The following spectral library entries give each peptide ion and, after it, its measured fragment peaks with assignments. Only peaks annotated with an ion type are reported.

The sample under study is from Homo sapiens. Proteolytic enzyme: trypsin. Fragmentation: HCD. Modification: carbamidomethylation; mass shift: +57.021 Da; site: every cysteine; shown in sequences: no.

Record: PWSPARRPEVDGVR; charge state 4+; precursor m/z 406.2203
112.088 3 R-NH3 immonium
158.093 9 y1-NH3
159.092 13 W immonium
175.120 29 y1
256.145 4 a2
284.140 3 b2
331.210 33 y3
412.229 4 int SPAR
417.904 12 y11+++
446.239 5 y4
446.915 43 y12+++
508.941 100 y13+++
545.305 8 y5
569.317 4 y10-NH3++
617.838 12 y11-NH3++
771.406 3 y7
Est. probability: 99%